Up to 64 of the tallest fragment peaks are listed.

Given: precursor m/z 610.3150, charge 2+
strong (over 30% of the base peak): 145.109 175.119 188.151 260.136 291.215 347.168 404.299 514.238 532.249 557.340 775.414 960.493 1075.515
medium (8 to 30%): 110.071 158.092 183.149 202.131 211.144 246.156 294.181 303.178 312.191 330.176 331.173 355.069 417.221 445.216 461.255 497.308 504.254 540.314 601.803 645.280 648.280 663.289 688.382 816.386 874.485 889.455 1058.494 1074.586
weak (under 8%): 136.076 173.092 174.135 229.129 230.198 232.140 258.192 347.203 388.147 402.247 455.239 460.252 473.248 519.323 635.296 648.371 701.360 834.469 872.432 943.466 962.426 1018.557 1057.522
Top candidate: [+144.1021]-DANSMPLTAR
Match confidence: firm, 99%
Alternatives: none found
PTMs: an iTRAQ 4-plex tag on the N-terminus
Formula: C47[13C]3H86N15[15N]O17S
Precursor mass error: +0.5 ppm
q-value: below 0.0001
From protein: Peroxiredoxin-6 (Prdx6b, Q8BG37)
Residues: 123-132
Protein's organism: Mus musculus
Measured neutral mass: 1218.615 Da
Order taken from the database: P6-L7
Peak annotations:
* 960.493 = y9
* 557.340 = y5
* 175.119 = y1
* 260.136 = b1
* 532.249 = b4
* 145.109 = cleaved tag
* 514.238 = b4-H2O
* 775.414 = y7
* 889.455 = y8
* 445.216 = b3
* 540.314 = y5-NH3
* 663.289 = b5
* 688.382 = y6
* 645.280 = b5-H2O
* 312.191 = int. PLT
* 158.092 = y1-NH3
* 417.221 = a3
* 246.156 = y2
* 504.254 = a4
* 330.176 = y3-NH3
* 331.173 = b2
* 303.178 = a2
* 294.181 = int. PLT-H2O
* 601.803 = precursor-NH3²⁺
* 183.149 = int. PL-CO
* 211.144 = int. PL
* 347.203 = y3
* 635.296 = a5
* 173.092 = int. TA
* 872.432 = y8-NH3
* 943.466 = y9-NH3
* 229.129 = y2-NH3
* 232.140 = a1

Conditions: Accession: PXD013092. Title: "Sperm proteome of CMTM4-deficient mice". The sample is from Mus musculus. Sample details: material: sperm; itraq mix: Cmtm4 knockout and wild type. Proteins were cut into peptides with trypsin. What were the spectra measured on? Q Exactive.